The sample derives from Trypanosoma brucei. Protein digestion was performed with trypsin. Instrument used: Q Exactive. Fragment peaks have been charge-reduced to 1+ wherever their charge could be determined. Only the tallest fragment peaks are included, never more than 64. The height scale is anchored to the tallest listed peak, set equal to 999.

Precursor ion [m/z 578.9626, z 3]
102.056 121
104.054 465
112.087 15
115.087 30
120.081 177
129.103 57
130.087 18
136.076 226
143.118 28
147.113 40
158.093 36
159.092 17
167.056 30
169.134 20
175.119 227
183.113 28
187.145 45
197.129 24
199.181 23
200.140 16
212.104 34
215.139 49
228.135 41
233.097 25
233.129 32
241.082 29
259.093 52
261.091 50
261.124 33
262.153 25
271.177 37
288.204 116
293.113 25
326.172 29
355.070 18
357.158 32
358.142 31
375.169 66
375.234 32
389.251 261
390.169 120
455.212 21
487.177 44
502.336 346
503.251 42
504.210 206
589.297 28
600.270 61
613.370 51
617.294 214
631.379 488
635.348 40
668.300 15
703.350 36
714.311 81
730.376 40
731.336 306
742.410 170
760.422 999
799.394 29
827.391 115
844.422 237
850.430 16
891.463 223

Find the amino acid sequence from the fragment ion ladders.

Charge 3+ and m/z 578.9626 put the neutral mass of the precursor at 1733.866 Da.

For the y series, read from the C-terminus and start from water plus a proton (19.018):
y1 175.119: +156.101 = R
y2 288.204: +113.085 = L/I
y3 389.251: +101.047 = T
y4 502.336: +113.085 = L/I
y5 631.379: +129.043 = E
y6 760.422: +129.043 = E
y7 891.463: +131.041 = M
From the final y ion to the whole peptide (MH+): 843.41 = a stretch that the mass alone does not identify

Series: b; read from: N-terminus; start: a proton (1.007):
b2 212.104: +211.097 = a gap (could be N + P, in either order)
b3 375.169: +163.065 = Y
b4 504.210: +129.041 = E
b5 617.294: +113.084 = L/I
b6 731.336: +114.042 = N
b7 844.422: +113.086 = L/I

That gives <gap 211.097>YELNLMEELTLR; these steps do not settle the rest. Mass does not tell L from I, so L stands for either.

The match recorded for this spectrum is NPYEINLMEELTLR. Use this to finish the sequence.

NP accounts for the 211.097 gap (calc. 211.096).
Calculated mass 1733.866 Da; observed 1733.866 Da.

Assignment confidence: 99%
Fragment matches: 175.119 (y1), 288.204 (y2), 389.251 (y3), 502.336 (y4), 631.379 (y5), 760.422 (y6), 891.463 (y7), 212.104 (b2), 375.169 (b3), 504.210 (b4), 617.294 (b5), 731.336 (b6), 844.422 (b7), 158.093 (y1-17), 271.177 (y2-17), 613.370 (y5-18), 742.410 (y6-18), 357.158 (b3-18), 358.142 (b3-17), 600.270 (b5-17), 714.311 (b6-17), 827.391 (b7-17), 589.297 (a5), 187.145 (internal LT-28), 197.129 (internal LT-18), 200.140 (internal IN-28), 215.139 (internal LT), 228.135 (internal IN), 233.097 (internal ME-28), 233.129 (internal PY-28), 241.082 (internal EE-18), 259.093 (internal EE), 261.091 (internal ME), 261.124 (internal PY), 293.113 (internal YE), 390.169 (internal PYE), 503.251 (internal PYEI), 730.376 (internal PYEINL), 102.056 (Imm-E), 104.054 (Imm-M), 112.087 (Imm-R-17), 136.076 (Imm-Y)